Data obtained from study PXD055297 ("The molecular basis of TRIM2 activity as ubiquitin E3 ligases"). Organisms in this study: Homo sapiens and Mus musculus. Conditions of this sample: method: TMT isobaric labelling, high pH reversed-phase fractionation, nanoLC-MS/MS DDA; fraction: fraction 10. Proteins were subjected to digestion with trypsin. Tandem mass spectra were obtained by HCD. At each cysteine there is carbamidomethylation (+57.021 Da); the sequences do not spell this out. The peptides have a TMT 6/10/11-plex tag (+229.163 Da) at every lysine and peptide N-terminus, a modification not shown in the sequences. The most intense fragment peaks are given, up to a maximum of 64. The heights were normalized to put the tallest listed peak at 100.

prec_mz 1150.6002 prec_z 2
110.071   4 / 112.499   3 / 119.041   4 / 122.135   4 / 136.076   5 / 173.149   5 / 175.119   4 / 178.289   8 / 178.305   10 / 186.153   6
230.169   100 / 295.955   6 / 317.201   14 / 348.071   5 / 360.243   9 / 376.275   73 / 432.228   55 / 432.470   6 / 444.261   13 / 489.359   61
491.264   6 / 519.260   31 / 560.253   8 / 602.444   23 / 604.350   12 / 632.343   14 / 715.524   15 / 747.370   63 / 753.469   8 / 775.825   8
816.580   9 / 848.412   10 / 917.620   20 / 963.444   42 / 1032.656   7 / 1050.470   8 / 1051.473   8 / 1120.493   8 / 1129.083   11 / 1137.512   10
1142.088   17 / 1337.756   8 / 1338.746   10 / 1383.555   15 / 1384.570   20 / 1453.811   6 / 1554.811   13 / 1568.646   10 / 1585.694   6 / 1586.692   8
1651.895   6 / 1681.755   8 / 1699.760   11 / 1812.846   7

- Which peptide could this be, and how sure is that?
  SDSLDTDSSMDTTLILK
Confidence: confident
Close rivals: none

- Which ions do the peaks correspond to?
  376.28 = y1, 489.36 = y2, 602.44 = y3, 715.52 = y4, 816.58 = y5, 917.62 = y6, 1032.66 = y7, 1337.76 = y10, 317.20 = b1, 432.23 = b2, 519.26 = b3, 632.34 = b4, 747.37 = b5, 848.41 = b6, 963.44 = b7, 1050.47 = b8, 1137.51 = b9, 1383.56 = b11, 491.26 = a3, 604.35 = a4, 1142.09 = prec-NH3^2+, 230.17 = tag ion, 1051.47 = b8 isotope

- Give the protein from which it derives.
  Centrosomal protein of 170 kDa (Cep170, Q6A065, Mus musculus), residues 870 to 886.

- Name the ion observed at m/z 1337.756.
  m/z 1337.756 is y10: the last 10 residues (SSMDTTLILK), charge 1+.

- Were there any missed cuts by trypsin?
  No, none.

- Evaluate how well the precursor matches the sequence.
  The calculated m/z comes out at 1150.6008, for an error of -0.5 ppm.